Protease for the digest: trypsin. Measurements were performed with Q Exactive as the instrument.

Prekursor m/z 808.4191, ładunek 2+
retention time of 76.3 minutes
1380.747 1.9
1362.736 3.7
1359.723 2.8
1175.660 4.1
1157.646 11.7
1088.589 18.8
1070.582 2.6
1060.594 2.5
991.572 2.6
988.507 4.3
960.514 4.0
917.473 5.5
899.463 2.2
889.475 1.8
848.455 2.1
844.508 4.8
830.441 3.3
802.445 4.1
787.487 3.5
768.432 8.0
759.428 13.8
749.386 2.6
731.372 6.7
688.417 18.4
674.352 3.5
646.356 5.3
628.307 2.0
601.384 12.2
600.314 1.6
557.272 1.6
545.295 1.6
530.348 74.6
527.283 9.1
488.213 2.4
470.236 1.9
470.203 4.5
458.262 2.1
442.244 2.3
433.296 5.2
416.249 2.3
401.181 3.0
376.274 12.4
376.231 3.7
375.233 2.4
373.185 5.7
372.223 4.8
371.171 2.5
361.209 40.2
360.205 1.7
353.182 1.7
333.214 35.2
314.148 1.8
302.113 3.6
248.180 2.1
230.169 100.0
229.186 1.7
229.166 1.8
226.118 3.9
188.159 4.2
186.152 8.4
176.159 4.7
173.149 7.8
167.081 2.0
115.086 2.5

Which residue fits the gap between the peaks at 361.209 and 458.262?
Subtraction gives 97.053, which matches the residue mass of proline (P) (97.053).

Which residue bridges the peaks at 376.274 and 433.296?
Observed 57.022, residue mass 57.021, matched to glycine (G).

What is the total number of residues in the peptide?
Peptide length = 11 residues.

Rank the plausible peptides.
(tmt)-MPS(ph)FGVSAPGK(tmt) (high, 99%)

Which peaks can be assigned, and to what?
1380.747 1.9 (?)
1362.736 3.7 (?)
1359.723 2.8 (?)
1175.660 4.1 (?)
1157.646 11.7 (y10-H3PO4)
1088.589 18.8 (?)
1070.582 2.6 (?)
1060.594 2.5 (y9-H3PO4)
991.572 2.6 (y8)
988.507 4.3 (b8-H3PO4)
960.514 4.0 (?)
917.473 5.5 (b7-H3PO4)
899.463 2.2 (?)
889.475 1.8 (?)
848.455 2.1 (?)
844.508 4.8 (y7)
830.441 3.3 (b6-H3PO4)
802.445 4.1 (?)
787.487 3.5 (y6)
768.432 8.0 (?)
759.428 13.8 (precursor-H3PO4++)
749.386 2.6 (?)
731.372 6.7 (b5-H3PO4)
688.417 18.4 (y5)
674.352 3.5 (b4-H3PO4)
646.356 5.3 (?)
628.307 2.0 (?)
601.384 12.2 (y4)
600.314 1.6 (?)
557.272 1.6 (?)
545.295 1.6 (?)
530.348 74.6 (y3)
527.283 9.1 (b3-H3PO4)
488.213 2.4 (?)
470.236 1.9 (?)
470.203 4.5 (?)
458.262 2.1 (b2)
442.244 2.3 (?)
433.296 5.2 (y2)
416.249 2.3 (?)
401.181 3.0 (?)
376.274 12.4 (y1)
376.231 3.7 (?)
375.233 2.4 (?)
373.185 5.7 (?)
372.223 4.8 (?)
371.171 2.5 (?)
361.209 40.2 (b1)
360.205 1.7 (?)
353.182 1.7 (?)
333.214 35.2 (a1)
314.148 1.8 (?)
302.113 3.6 (?)
248.180 2.1 (?)
230.169 100.0 (whole tag)
229.186 1.7 (?)
229.166 1.8 (?)
226.118 3.9 (internal-APG)
188.159 4.2 (?)
186.152 8.4 (?)
176.159 4.7 (?)
173.149 7.8 (?)
167.081 2.0 (?)
115.086 2.5 (?)

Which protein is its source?
Protein AHNAK2 (AHNAK2, Q8IVF2), residues 840 to 850.

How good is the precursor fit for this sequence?
theoretical_mz=808.4196; error=-0.6 ppm.

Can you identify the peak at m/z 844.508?
The signal at m/z 844.508 corresponds to y7, namely the last 7 residues (GVSAPGK), charge 1+.

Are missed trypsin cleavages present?
The peptide contains none.